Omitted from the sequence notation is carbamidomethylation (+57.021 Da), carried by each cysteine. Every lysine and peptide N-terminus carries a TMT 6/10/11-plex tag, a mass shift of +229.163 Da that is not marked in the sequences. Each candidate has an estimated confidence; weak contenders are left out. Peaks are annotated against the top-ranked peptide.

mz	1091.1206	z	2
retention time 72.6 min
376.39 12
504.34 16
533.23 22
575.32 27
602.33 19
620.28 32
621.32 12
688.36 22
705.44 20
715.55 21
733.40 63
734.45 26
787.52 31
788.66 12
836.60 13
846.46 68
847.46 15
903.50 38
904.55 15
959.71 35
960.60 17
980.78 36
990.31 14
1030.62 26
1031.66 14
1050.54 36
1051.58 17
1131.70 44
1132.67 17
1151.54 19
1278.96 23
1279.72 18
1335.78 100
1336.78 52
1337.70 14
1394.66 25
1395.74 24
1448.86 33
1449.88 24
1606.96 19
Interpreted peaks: y(11) (1335.78) | b(6) (846.46) | b(5) (733.40) | y(11) M+1 (1336.78) | y(9) (1131.70) | b(7) (903.50) | b(8) (1050.54) | y(7) (959.71) | y(12) (1448.86) | b(4) (620.28) | y(5) (787.52) | y(3) (575.32) | y(8) (1030.62) | b(5) M+1 (734.45) | b(12) (1394.66) | b(12) M+1 (1395.74) | y(12) M+1 (1449.88) | y(4) (688.36) | b(3) (533.23) | a(5) (705.44) | b(14) (1606.96) | b(9) (1151.54) | b(4)-H2O (602.33) | b(11) (1279.72) | y(9) M+1 (1132.67) | b(8) M+1 (1051.58) | y(7) M+1 (960.60) | y(2) (504.34) | b(6) M+1 (847.46) | b(7) M+1 (904.55) | y(8) M+1 (1031.66) | y(1) (376.39) | b(4) M+1 (621.32) | y(5) M+1 (788.66)
Peptide candidates:
#1 AMTSLIGFTAGDVLAQK (prob. 0.99)
Modified residues: only the fixed ones
Calculated monoisotopic mass: 2180.2281 Da
Mass error: -0.7 ppm
Share of listed intensity explained: 89%
Backbone bonds with an ion: 14 of 16
Observed mass: 2180.227 Da

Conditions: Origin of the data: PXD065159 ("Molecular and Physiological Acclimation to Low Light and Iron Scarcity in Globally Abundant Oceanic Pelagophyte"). Biological source: Pelagomonas calceolata. Experimental condition: strain: CCMP1756; material: cells; medium: Aquil synthetic seawater; mixed conditions: iron replete, deplete and resupply at high and low light, day and night, plus pooled reference; fraction: 10. The digestion used trypsin. Acquisition details: instrument LTQ Orbitrap Velos, fragmentation CID. Fragment m/z values are accurate only to about 0.5.